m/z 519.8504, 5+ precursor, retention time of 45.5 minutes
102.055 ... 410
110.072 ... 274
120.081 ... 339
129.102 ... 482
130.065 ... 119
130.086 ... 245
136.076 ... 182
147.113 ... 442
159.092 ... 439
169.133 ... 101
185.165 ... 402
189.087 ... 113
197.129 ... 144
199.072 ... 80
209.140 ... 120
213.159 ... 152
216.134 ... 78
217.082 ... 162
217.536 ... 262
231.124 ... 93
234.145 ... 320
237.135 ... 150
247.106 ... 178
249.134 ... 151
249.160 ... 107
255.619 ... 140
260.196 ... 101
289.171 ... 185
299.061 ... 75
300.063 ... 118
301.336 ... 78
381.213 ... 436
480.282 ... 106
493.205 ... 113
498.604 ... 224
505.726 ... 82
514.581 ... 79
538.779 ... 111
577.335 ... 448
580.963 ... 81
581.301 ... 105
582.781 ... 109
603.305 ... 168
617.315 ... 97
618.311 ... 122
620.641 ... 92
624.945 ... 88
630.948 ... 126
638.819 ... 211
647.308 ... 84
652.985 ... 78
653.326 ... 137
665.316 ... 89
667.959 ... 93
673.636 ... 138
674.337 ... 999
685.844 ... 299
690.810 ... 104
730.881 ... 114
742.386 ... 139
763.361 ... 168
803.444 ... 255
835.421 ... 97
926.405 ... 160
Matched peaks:
m/z 147.113: y1 +K
m/z 234.145: y2 +S
m/z 381.213: y3 +F
m/z 480.282: y4 +V
m/z 577.335: y5 +P
m/z 289.171: y5^2
m/z 835.421: y7 +EE
m/z 617.315: y10^2 +RQN
m/z 685.844: y11^2 +H
m/z 742.386: y12^2 +L
m/z 580.963: y14^3 +AW
m/z 652.985: y16^3 +SE
m/z 255.619: b4^2
m/z 673.636: b16^3
m/z 129.102: y1-H2O
m/z 130.086: y1-NH3
m/z 216.134: y2-H2O
m/z 249.134: b2-NH3
m/z 493.205: b4-NH3
m/z 247.106: b4-NH3^2
m/z 169.133: internal-PV-CO
m/z 189.087: internal-ES-CO
m/z 197.129: internal-PV
m/z 199.072: internal-ES-H2O
m/z 217.082: internal-ES
m/z 102.055: imm. E
m/z 110.072: imm. H
m/z 120.081: imm. F
m/z 159.092: imm. W
m/z 581.301: y14^3 M+1
Call: KHEDESEAWLHRQNEEPVFSK
Estimated probability: 99%
PTMs: none
Formula: C113H167N33O38
Calculated monoisotopic mass: 2594.2150 Da
Mass error: +0.2 ppm
Matched intensity: 54%
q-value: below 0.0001
Protein match: A-type potassium channel modulatory protein DPP6 (Dpp6, Q9Z218)
Protein positions: 360-380
Protein's organism: Mus musculus
Measured neutral mass: 2594.216 Da
Residues whose order the peaks leave open: K1-D4, S6-E7, A8-W9, R12-N14

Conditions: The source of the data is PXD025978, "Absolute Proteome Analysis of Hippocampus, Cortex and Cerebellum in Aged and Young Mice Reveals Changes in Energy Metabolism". Derived from Mus musculus. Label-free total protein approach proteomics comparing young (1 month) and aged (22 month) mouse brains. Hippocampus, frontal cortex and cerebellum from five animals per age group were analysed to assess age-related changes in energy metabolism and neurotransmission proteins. Recorded for this sample: strain: C57BL/10J; extract: SDS lysate, MED FASP LysC and trypsin digest. Proteins were subjected to digestion with trypsin. Note that the data were acquired on Q Exactive HF with HCD fragmentation.